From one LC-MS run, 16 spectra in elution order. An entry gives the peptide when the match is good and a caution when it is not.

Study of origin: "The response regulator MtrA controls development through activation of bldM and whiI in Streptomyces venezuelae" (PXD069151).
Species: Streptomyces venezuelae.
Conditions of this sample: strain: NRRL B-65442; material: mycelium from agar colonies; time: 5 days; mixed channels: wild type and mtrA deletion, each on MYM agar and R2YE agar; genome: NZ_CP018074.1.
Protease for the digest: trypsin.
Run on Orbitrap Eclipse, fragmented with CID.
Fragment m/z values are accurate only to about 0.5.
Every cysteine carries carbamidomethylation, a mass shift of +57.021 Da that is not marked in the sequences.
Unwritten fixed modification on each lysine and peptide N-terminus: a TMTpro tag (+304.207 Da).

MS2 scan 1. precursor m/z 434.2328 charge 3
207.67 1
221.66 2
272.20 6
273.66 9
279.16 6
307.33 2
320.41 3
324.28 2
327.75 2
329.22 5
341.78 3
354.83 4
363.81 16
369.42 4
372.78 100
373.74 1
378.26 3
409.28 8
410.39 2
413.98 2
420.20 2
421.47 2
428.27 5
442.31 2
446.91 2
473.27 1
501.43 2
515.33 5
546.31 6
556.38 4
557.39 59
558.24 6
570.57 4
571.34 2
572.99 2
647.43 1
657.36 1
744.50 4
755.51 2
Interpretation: HDPTHHPR
Estimated confidence: 99%
Annotation:
221.66,b1++
272.20,y2+
273.66,y4++
279.16,b2++
363.81,y6-H2O++
372.78,y6++
378.26,b4++
409.28,y3+
410.39,y3+ iso1
442.31,b1+
446.91,b5++
515.33,b6++
546.31,y4+
557.39,b2+
558.24,b2+ iso1
744.50,y6+
755.51,b4+

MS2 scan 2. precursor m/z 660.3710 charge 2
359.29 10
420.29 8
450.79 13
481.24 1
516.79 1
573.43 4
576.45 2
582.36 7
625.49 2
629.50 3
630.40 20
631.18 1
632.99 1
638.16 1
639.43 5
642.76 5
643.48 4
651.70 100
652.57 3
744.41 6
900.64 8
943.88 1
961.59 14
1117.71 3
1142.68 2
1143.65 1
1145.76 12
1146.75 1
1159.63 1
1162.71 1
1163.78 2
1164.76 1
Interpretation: DRNAAEALR
Estimated confidence: 99%
Annotation:
359.29,y3+
420.29,b1+
450.79,y8++
573.43,b8++
630.40,y6+
651.70,prec-H2O++
900.64,y8+
961.59,b6+
1117.71,a8+
1145.76,b8+
1146.75,b8+ iso1

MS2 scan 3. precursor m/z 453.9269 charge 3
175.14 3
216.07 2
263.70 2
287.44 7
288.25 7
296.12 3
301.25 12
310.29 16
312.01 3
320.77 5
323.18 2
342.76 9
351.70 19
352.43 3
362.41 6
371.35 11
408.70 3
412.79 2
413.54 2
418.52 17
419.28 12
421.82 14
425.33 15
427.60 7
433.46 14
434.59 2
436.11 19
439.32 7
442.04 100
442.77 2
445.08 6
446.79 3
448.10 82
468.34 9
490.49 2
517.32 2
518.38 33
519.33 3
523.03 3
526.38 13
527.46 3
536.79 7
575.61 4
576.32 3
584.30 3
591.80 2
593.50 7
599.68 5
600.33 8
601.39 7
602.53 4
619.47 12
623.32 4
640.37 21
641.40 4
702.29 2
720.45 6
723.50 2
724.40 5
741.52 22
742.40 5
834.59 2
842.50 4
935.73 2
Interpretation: NVTTNTHLR
Estimated confidence: 99%
Annotation:
175.14,y1+
263.70,y4++
310.29,b3++
320.77,y5++
351.70,b4-H2O++
371.35,y6++
421.82,y7++
425.33,y3+
448.10,prec-H2O+++
468.34,b6++
518.38,b2+
519.33,b2+ iso1
526.38,y4+
527.46,y4+ iso1
593.50,b8++
619.47,b3+
640.37,y5+
641.40,y5+ iso1
720.45,b4+
724.40,y6-NH3+
741.52,y6+
742.40,y6+ iso1
834.59,b5+
842.50,y7+

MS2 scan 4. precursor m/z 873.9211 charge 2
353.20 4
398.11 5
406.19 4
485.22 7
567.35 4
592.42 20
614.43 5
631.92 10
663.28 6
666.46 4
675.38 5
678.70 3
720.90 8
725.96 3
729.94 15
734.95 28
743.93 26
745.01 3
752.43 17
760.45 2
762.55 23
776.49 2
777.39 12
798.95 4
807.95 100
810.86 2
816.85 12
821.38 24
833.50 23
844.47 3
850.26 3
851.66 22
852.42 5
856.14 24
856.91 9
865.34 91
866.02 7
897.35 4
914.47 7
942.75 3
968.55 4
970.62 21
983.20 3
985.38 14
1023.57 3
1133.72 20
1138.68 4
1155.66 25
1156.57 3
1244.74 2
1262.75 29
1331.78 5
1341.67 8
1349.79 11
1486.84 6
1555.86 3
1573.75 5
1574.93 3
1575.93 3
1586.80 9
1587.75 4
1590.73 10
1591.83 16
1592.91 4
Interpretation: TADAVAHYESHQN
Estimated confidence: 99%
Annotation:
485.22,y4+
592.42,b3+
614.43,y5+
631.92,b9++
743.93,b11++
760.45,y6-NH3+
762.55,b5+
777.39,y6+
807.95,b12++
833.50,b6+
865.34,prec-H2O++
897.35,y7-NH3+
914.47,y7+
968.55,y8-NH3+
970.62,b7+
985.38,y8+
1133.72,b8+
1138.68,y10-NH3+
1155.66,y10+
1156.57,y10+ iso1
1244.74,b9-H2O+
1262.75,b9+
1331.78,b10-H2O+
1341.67,y12+
1349.79,b10+
1486.84,b11+

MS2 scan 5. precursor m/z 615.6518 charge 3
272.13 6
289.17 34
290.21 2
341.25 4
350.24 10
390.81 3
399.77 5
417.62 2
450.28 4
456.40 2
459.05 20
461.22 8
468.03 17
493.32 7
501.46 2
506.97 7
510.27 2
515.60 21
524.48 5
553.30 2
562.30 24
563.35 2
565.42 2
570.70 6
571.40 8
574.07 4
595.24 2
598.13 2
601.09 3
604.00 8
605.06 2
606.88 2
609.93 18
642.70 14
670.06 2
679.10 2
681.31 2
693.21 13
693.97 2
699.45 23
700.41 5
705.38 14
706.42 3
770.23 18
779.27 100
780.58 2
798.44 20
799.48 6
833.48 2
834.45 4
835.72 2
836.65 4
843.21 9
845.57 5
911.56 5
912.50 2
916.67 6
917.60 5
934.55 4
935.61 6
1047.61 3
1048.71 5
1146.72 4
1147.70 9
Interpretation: STPDQTIVHTGDNR
Estimated confidence: 99%
Annotation:
272.13,y2-NH3+
289.17,y2+
350.24,y6++
390.81,y7-H2O++
399.77,y7++
456.40,y8++
461.22,y4+
468.03,b6++
493.32,b2+
506.97,y9++
524.48,b7++
562.30,y5+
563.35,y5+ iso1
574.07,b8++
609.93,prec-H2O+++
642.70,b9++
681.31,y6-H2O+
693.21,b10++
699.45,y6+
700.41,y6+ iso1
705.38,b4+
706.42,b4+ iso1
770.23,b12-H2O++ or b12-NH3++
779.27,b12++
798.44,y7+
799.48,y7+ iso1
833.48,b5+
911.56,y8+
912.50,y8+ iso1
934.55,b6+
1047.61,b7+
1146.72,b8+

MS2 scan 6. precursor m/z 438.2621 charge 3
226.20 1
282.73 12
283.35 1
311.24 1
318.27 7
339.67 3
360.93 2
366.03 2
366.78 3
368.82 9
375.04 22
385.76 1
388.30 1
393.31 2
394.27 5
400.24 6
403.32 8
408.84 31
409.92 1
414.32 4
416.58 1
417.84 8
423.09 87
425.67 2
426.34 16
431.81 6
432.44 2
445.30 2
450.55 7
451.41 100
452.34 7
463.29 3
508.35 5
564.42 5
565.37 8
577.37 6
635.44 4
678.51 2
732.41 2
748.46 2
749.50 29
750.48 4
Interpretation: SGDLQGK
Estimated confidence: 70%
Not ruled out: something unlisted [30%]
Annotation:
282.73,b3++
375.04,y4++
394.27,b5-H2O++
403.32,b5++
423.09,b6-H2O++
431.81,b6++
451.41,y1+
452.34,y1+ iso1
508.35,y2+
564.42,b3+
749.50,y4+
750.48,y4+ iso1

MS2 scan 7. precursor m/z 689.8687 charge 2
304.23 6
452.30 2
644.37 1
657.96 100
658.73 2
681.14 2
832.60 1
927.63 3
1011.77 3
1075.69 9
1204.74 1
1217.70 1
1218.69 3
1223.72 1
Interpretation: M[+15.9949]PALVQDER
Estimated confidence: 90%
Annotation:
304.23,y2+
452.30,b1+
681.14,prec-H2O++
832.60,b5+
927.63,y8+
1075.69,b7+
1204.74,b8+

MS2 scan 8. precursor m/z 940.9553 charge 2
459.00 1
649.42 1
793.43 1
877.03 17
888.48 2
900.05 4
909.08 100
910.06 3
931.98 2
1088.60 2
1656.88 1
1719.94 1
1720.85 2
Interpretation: SAGEYM[+15.9949]EGM[+15.9949]TSIIR
Estimated confidence: 60%
Not ruled out: something unlisted [40%]
Annotation:
649.42,b4+
793.43,y7+
1088.60,b7+

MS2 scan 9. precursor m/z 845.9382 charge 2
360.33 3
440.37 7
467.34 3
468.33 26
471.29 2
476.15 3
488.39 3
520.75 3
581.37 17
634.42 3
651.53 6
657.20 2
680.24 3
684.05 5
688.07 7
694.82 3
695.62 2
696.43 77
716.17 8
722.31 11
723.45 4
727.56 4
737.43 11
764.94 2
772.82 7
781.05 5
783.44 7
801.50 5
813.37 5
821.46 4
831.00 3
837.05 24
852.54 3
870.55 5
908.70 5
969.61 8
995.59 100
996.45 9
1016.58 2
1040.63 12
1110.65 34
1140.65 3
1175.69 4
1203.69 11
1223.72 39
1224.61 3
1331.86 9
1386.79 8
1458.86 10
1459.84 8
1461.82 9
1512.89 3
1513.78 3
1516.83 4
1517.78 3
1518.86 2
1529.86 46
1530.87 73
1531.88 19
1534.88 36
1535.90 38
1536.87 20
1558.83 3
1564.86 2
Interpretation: YIDSSVAYQGAGR
Estimated confidence: 99%
Annotation:
360.33,y4+
440.37,a1+
468.33,b1+
471.29,y5-NH3+
488.39,y5+
581.37,b2+
634.42,y6-NH3+
651.53,y6+
696.43,b3+
722.31,y7+
723.45,y7+ iso1
783.44,b4+
821.46,y8+
837.05,prec-H2O++
852.54,b5-H2O+
870.55,b5+
969.61,b6+
995.59,y10+
996.45,y10+ iso1
1040.63,b7+
1110.65,y11+
1175.69,a8+
1203.69,b8+
1223.72,y12+
1224.61,y12+ iso1
1331.86,b9+
1459.84,b11+
1516.83,b12+
1517.78,b12+ iso1

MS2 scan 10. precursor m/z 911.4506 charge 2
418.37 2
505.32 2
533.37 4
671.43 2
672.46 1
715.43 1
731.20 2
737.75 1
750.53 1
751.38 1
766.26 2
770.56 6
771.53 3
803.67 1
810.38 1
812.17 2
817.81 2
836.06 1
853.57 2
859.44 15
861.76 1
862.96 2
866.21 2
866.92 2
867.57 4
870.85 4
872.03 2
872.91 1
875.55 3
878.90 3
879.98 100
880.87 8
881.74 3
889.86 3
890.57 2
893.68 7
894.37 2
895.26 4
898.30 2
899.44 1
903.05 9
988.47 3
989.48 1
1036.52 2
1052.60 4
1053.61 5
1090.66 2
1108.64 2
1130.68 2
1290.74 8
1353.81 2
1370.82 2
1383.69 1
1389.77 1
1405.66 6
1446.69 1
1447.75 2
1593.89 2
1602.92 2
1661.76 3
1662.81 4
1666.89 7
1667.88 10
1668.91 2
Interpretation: ATGHVPEM[+15.9949]IEMMR
Estimated confidence: 40%
Not ruled out: ATGHVPEMIEM[+15.9949]MR [25%]; ATGHVPEMIEMM[+15.9949]R [20%]
Same sequence; the site is what is uncertain.
Annotation (best match):
671.43,b4+
672.46,b4+ iso1
770.56,b5+
771.53,b5+ iso1
867.57,b6+
1052.60,y8+

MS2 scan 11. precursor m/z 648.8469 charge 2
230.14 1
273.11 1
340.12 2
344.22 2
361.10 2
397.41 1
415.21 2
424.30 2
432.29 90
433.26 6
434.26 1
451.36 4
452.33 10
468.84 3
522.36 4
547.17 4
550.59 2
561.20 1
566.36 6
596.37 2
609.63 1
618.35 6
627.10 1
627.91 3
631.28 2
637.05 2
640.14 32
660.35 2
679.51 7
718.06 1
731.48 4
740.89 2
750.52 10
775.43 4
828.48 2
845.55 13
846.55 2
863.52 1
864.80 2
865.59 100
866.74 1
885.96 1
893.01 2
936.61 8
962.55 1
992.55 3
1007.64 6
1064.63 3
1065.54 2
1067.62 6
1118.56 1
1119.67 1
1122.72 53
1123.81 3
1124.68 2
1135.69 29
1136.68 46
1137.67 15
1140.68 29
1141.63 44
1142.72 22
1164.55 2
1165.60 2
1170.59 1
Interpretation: FNLADAADR
Estimated confidence: 99%
Annotation:
415.21,y4-NH3+
432.29,y4+
433.26,y4+ iso1
452.33,b1+
566.36,b2+
618.35,y6+
640.14,prec-H2O++
679.51,b3+
731.48,y7+
750.52,b4+
845.55,y8+
846.55,y8+ iso1
865.59,b5+
866.74,b5+ iso1
936.61,b6+
1007.64,b7+
1122.72,b8+
1123.81,b8+ iso1

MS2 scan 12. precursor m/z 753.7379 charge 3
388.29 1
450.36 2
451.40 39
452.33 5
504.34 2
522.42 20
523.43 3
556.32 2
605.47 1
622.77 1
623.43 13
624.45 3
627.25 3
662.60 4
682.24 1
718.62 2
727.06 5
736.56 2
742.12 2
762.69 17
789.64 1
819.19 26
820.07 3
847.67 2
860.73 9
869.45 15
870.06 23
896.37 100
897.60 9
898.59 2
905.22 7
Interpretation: AEATGYPEEAEALTAK
Estimated confidence: 90%
Annotation:
451.40,y1+
452.33,y1+ iso1
522.42,y2+
523.43,y2+ iso1
623.43,y3+
662.60,b10++
727.06,b11++
736.56,y4+
762.69,b12++
819.19,b13++
860.73,b14-H2O++
896.37,b15-H2O++
905.22,b15++

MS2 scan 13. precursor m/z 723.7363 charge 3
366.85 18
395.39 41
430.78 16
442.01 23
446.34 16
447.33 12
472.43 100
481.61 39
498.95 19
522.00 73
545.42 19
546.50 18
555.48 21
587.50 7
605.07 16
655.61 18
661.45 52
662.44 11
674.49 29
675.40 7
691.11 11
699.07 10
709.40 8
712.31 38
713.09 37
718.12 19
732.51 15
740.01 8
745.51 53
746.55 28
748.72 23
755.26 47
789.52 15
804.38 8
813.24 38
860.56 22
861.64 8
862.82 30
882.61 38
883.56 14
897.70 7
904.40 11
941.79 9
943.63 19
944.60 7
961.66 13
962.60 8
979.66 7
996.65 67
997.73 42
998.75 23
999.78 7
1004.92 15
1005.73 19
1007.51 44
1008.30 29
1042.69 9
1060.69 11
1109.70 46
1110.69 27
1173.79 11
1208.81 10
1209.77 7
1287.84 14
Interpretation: AAVDAGATVLNHAEVTGLR
Estimated confidence: 99%
Annotation:
442.01,y8++
446.34,y4+
498.95,y9++
522.00,b9-H2O++
545.42,y5+
555.48,y10++
587.50,b10++
605.07,y11++
655.61,y12++
661.45,b4+
662.44,b4+ iso1
674.49,y6+
675.40,y6+ iso1
691.11,y13++
718.12,prec-H2O+++
732.51,b5+
745.51,y7+
746.55,y7+ iso1
748.72,b13++
755.26,y15++
789.52,b6+
813.24,b14++
860.56,b7+
861.64,b7+ iso1
862.82,b15++
882.61,y8+
883.56,y8+ iso1
897.70,y18++
941.79,b17++
943.63,b8-H2O+
944.60,b8-H2O+ iso1
961.66,b8+
962.60,b8+ iso1
979.66,y9-NH3+
996.65,y9+
997.73,y9+ iso1
1042.69,b9-H2O+
1060.69,b9+
1109.70,y10+
1110.69,y10+ iso1
1173.79,b10+
1208.81,y11+
1209.77,y11+ iso1
1287.84,b11+

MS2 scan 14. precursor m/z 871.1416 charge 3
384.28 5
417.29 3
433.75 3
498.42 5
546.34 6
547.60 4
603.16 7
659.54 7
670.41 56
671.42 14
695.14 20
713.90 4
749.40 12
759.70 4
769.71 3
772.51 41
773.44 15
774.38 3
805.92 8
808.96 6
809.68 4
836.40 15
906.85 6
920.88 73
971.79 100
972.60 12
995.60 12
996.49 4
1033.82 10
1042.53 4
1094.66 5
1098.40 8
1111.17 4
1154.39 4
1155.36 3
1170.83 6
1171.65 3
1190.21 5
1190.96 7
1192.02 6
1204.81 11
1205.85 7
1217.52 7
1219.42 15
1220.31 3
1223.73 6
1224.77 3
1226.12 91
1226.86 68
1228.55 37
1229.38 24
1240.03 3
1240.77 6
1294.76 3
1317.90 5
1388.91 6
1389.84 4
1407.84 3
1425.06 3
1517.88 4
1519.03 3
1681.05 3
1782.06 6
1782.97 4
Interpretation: SYDPVEVEALKPEEIER
Estimated confidence: 99%
Annotation:
417.29,y3+
546.34,y4+
659.54,y8++
670.41,b3+
671.42,b3+ iso1
695.14,y9++
749.40,b4-H2O+
759.70,y10++
772.51,y6+
773.44,y6+ iso1
808.96,y11++
920.88,b11++
971.79,y14++
995.60,b6+
996.49,b6+ iso1
1033.82,b13++
1094.66,b7+
1098.40,b14++
1204.81,y7+
1205.85,y7+ iso1
1219.42,b16++
1223.73,b8+
1224.77,b8+ iso1
1294.76,b9+
1317.90,y8+
1388.91,y9+
1407.84,b10+
1517.88,y10+
1519.03,y10+ iso1

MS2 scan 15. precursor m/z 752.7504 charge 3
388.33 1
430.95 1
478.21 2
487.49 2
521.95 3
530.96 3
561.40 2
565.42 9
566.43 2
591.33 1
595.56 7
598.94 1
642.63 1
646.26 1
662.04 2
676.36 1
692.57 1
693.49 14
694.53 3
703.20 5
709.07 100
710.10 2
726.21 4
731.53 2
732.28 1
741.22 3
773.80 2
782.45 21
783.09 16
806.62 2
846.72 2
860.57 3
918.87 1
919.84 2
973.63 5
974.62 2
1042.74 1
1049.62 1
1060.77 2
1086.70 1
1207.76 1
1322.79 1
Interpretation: ETPVELSFDQIQKN
Estimated confidence: 90%
Annotation:
487.49,b6++
521.95,b7-H2O++
530.96,b7++
565.42,y2+
566.43,y2+ iso1
595.56,b8-H2O++
662.04,b9++
693.49,y3+
694.53,y3+ iso1
709.07,b13+++
726.21,b10++
731.53,b4+
782.45,b11++
860.57,b5+
973.63,b6+
974.62,b6+ iso1
1060.77,b7+
1207.76,b8+
1322.79,b9+

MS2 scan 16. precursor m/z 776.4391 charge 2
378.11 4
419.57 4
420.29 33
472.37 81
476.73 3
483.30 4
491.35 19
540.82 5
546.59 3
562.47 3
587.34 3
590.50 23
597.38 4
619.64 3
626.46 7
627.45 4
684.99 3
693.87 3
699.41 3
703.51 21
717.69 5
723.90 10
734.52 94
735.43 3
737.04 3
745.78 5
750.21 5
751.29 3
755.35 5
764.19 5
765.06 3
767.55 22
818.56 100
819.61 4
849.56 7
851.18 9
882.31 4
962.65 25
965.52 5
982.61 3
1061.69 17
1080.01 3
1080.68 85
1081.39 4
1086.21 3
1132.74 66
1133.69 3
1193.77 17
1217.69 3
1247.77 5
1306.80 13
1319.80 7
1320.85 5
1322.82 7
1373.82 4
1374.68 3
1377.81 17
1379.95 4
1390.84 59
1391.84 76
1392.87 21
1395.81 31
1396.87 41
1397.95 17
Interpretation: DAVLDFDLIAR
Estimated confidence: 99%
Annotation:
420.29,b1+
472.37,y4+
491.35,b2+
562.47,a3+
590.50,b3+
703.51,b4+
734.52,y6+
735.43,y6+ iso1
767.55,prec-H2O++
818.56,b5+
819.61,b5+ iso1
849.56,y7+
962.65,y8+
965.52,b6+
1061.69,y9+
1080.68,b7+
1132.74,y10+
1133.69,y10+ iso1
1193.77,b8+
1306.80,b9+
1377.81,b10+